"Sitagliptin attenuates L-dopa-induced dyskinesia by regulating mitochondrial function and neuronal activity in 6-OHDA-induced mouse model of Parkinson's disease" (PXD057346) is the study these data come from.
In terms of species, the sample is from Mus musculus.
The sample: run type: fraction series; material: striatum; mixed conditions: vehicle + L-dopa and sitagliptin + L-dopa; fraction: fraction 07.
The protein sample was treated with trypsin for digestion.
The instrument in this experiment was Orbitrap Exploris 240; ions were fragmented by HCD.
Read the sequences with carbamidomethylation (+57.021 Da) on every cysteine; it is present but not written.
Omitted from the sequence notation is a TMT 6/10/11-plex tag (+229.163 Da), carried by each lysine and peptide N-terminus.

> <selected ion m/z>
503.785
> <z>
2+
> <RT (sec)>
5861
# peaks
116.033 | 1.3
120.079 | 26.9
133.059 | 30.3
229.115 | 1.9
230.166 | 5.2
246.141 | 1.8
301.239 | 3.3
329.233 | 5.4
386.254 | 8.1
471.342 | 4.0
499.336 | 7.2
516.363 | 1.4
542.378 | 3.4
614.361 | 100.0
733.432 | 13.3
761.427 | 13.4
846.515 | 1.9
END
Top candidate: VGIDFLN (99%)
PTMs: only the fixed ones
Molecular formula: C44[13C]4H76N9[15N]O13
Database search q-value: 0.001
Protein's organism: Mus musculus
Observed mass: 1005.555 Da
Peptide ends: one end was not made by the enzyme
Order not shown by the fragments: none
Ions assigned: 116.033 y1-NH3, 120.079 imm. F, 133.059 y1, 229.115 y2-NH3, 230.166 cleaved tag, 246.141 y2, 301.239 a1, 329.233 b1, 386.254 b2, 471.342 a3, 499.336 b3, 614.361 b4, 733.432 a5, 761.427 b5